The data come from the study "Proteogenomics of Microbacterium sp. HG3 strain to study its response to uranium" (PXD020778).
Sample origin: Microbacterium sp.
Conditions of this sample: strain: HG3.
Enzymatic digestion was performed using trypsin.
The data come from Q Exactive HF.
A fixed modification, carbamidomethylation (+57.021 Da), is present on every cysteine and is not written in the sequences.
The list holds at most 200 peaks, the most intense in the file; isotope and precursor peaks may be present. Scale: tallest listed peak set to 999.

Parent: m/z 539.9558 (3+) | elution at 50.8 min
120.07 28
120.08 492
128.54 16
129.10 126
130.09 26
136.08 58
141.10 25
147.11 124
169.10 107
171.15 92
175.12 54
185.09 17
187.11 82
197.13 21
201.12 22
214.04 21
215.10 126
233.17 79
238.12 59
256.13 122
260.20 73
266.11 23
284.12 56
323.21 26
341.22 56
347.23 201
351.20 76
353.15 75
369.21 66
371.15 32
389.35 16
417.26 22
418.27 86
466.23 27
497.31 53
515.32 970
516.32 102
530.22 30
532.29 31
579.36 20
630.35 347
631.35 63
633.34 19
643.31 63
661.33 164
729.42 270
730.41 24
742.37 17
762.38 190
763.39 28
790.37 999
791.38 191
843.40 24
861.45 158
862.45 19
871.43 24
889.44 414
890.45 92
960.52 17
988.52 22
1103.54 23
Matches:
1. FLRDEEVVDPASLK	0.99
Modified residues: none
Formula: C72H116N18O24
Explained intensity: 89%
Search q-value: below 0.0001
Precursor neutral mass: 1616.846 Da
Labelled peaks:
mz,ion
120.08,immonium F
129.10,y1-H2O+
130.09,y1-NH3+
141.10,int. PA-CO
147.11,y1+
169.10,int. PA
187.11,int. VD-CO
201.12,y4-NH3++
215.10,int. VD
233.17,a2+
238.12,int. PAS-H2O
256.13,int. PAS
260.20,y2+
284.12,int. DPA
347.23,y3+
369.21,int. PASL
371.15,int. DPAS
417.26,b3+
418.27,y4+
497.31,y5-H2O+
515.32,y5+
516.32,y5+ isotope
530.22,int. RDEE
532.29,b4+
630.35,y6+
631.35,y6+ isotope
633.34,a5+
661.33,b5+
729.42,y7+
730.41,y7+ isotope
762.38,a6+
763.39,a6+ isotope
790.37,b6+
791.38,b6+ isotope
861.45,a7+
862.45,a7+ isotope
871.43,b7-H2O+
889.44,b7+
890.45,b7+ isotope
960.52,a8+
988.52,b8+
1103.54,b9+